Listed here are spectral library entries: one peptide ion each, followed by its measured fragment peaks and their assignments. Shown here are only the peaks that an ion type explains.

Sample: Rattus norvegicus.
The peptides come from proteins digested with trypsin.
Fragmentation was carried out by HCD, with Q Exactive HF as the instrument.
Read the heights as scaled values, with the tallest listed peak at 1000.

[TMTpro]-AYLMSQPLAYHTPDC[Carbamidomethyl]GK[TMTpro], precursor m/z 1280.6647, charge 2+
136.076 | 26 imm(Y)
183.149 | 42 PL-CO internal
211.144 | 55 PL internal
239.114 | 57 HT internal
273.135 | 28 YH-CO internal
282.181 | 110 PLA internal
301.129 | 68 YH internal
305.215 | 261 cleaved tag
348.257 | 261 a_1
372.167 | 37 AYH internal
376.252 | 898 b_1
402.177 | 48 YHT internal
445.245 | 37 PLAY internal
451.320 | 147 y_1
508.342 | 170 y_2
511.321 | 202 a_2
539.315 | 964 b_2
582.304 | 63 PLAYH internal
624.405 | 185 a_3
652.400 | 828 b_3
668.373 | 442 y_3
755.446 | 73 a_4
783.400 | 86 y_4
783.440 | 468 b_4
842.478 | 57 a_5
852.462 | 155 b_5-H2O
870.472 | 231 b_5
880.453 | 1000 y_5
963.491 | 26 y_6-H2O
970.537 | 89 a_6
980.521 | 194 b_6-H2O
981.499 | 260 y_6
998.531 | 400 b_6
1100.550 | 68 y_7-H2O
1118.560 | 131 y_7
1180.675 | 32 a_8
1208.669 | 101 b_8
1352.659 | 35 y_9
1442.765 | 31 b_10
1562.796 | 76 y_11
Certainty: very strong, 99%

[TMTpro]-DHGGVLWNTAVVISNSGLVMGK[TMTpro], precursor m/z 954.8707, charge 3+
159.092 | 217 imm(W)
305.214 | 1000 cleaved tag
336.175 | 317 b_4^2
385.709 | 692 b_5^2
420.241 | 180 b_1
442.251 | 683 b_6^2
451.320 | 936 y_1
508.341 | 622 y_2
535.291 | 352 b_7^2
592.313 | 502 b_8^2
633.831 | 819 b_9-H2O^2
639.381 | 576 y_3
642.836 | 433 b_9^2
669.350 | 606 b_10-H2O^2
678.354 | 378 b_10^2
727.888 | 154 b_11^2
738.450 | 242 y_4
742.416 | 139 a_5
770.412 | 322 b_5
883.497 | 473 b_6
Certainty: strong, 90%

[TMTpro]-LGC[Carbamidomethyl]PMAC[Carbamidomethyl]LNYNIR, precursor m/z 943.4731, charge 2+
136.076 | 142 imm(Y)
175.119 | 478 y_1
288.203 | 101 y_2
300.138 | 169 PMA internal
305.215 | 1000 cleaved tag
385.220 | 172 y_3-NH3
388.165 | 91 C[Carbamidomethyl]LN internal
390.304 | 440 a_1
402.246 | 107 y_3
418.299 | 429 b_1
460.169 | 122 C[Carbamidomethyl]PMA internal
475.320 | 230 b_2
565.310 | 104 y_4
607.357 | 266 a_3
635.351 | 398 b_3
662.328 | 119 y_5-NH3
679.355 | 92 y_5
792.437 | 97 y_6
863.445 | 116 b_5
934.482 | 140 b_6
1023.505 | 111 y_8
1251.599 | 352 y_10
1468.653 | 161 y_12
Certainty: very strong, 99%

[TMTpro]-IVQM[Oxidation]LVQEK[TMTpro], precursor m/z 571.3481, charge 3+
228.135 | 125 VQ internal
305.215 | 327 cleaved tag
345.709 | 95 y_3-H2O^2
390.304 | 219 a_1
418.299 | 881 b_1
451.320 | 859 y_1
489.372 | 46 a_2
517.368 | 966 b_2
562.353 | 97 y_2-H2O
580.363 | 365 y_2
617.432 | 63 a_3
645.426 | 1000 b_3
690.413 | 76 y_3-H2O
691.394 | 179 y_3-NH3
708.422 | 215 y_3
728.464 | 180 b_4-CH4SO
792.462 | 323 b_4
807.492 | 57 y_4
905.547 | 62 b_5
Certainty: very strong, 99%

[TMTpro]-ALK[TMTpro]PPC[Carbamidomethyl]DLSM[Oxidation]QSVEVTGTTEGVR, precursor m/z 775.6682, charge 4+
158.092 | 60 y_1-NH3
175.119 | 274 y_1
201.123 | 71 LS internal
305.214 | 211 cleaved tag
331.208 | 225 y_3
348.256 | 51 a_1
373.117 | 89 PC[Carbamidomethyl]D internal
376.251 | 194 b_1
461.322 | 1000 b_3^2
470.170 | 375 PPC[Carbamidomethyl]D internal
489.335 | 159 b_2
561.299 | 75 y_5
583.254 | 93 PPC[Carbamidomethyl]DL internal
638.390 | 51 b_6^2
662.349 | 59 y_6
695.904 | 720 b_7^2
719.368 | 274 y_7
752.446 | 283 b_8^2
795.962 | 68 b_9^2
820.415 | 456 y_8
919.484 | 288 y_9
921.637 | 144 b_3
1030.516 | 75 y_10-H2O
1048.526 | 307 y_10
1147.595 | 255 y_11
1234.618 | 66 y_12
1345.659 | 146 y_13-NH3
Certainty: strong, 90%